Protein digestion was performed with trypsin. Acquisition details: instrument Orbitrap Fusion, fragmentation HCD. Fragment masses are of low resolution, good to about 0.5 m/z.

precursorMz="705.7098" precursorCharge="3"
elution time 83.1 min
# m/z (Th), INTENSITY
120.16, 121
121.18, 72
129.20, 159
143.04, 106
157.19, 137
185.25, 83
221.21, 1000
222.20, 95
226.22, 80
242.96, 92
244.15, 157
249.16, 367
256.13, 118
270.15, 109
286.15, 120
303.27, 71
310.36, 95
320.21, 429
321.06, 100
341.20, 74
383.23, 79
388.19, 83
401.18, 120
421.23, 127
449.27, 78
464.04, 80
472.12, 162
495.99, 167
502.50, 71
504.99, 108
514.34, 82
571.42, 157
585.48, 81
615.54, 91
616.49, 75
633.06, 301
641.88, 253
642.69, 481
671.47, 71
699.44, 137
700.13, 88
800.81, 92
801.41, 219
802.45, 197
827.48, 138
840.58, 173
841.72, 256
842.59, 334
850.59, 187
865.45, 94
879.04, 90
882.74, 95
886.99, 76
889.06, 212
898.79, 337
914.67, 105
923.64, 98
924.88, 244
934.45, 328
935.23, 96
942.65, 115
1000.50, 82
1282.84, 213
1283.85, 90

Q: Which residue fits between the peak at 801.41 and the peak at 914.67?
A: The two peaks differ by 113.26; this matches leucine or isoleucine (L/I), residue mass 113.08.

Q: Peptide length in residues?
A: 19 residues.

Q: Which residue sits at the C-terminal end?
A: Residue: lysine (K).

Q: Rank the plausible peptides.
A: TFALGLDDPGTILWQDKPK, almost certain

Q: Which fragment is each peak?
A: 221.21 a2+ | 320.21 b3+ | 249.16 b2+ | 898.79 y16++ | 934.45 y17++ | 633.06 y11-H2O++ | 641.88 y11++ | 801.41 y6+ | 1282.84 y11+ | 129.20 y1-H2O+ | 244.15 y2+ | 699.44 y12++ | 120.16 F immonium | 504.99 y13+++ | 914.67 y7+ | 1283.85 y11+ M+1 | 514.34 y8++ | 226.22 y2-H2O+